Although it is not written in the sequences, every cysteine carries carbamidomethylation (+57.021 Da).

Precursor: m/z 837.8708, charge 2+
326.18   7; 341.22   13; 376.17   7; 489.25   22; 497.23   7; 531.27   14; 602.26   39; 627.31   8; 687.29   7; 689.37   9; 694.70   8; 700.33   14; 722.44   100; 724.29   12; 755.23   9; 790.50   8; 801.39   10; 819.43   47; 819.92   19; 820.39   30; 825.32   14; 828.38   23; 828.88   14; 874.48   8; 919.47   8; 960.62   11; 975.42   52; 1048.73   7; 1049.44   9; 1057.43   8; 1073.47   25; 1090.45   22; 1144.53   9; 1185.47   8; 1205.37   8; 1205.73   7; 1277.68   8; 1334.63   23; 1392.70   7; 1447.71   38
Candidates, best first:
* VQIEDDPYIACSGAH, probability 99%
PTMs: only the fixed ones
Theoretical neutral mass: 1673.7355 Da
Precursor error: -5.1 ppm
Cleavages seen: 8 of 14
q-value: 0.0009
Observed mass: 1673.727 Da
Fragment matches: 531.27 y5, 602.26 y6, 975.42 y9, 1090.45 y10, 1205.37 y11, 1334.63 y12, 1447.71 y13, 724.29 y13^2+, 341.22 b3, 700.33 b6, 960.62 b8, 1073.47 b9, 1144.53 b10, 828.88 precursor-H2O^2+

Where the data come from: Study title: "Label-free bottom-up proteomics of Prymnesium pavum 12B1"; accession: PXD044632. The sample material stems from Prymnesium parvum. Recorded for this sample: strain: 12B1; material: lyophilized cell pellet; extract: tryptic peptides (urea/SDS lysate). The peptides result from digestion with trypsin. Instrument: Orbitrap Fusion; fragmentation: CID. MS2 resolution: low (0.5 m/z tolerance).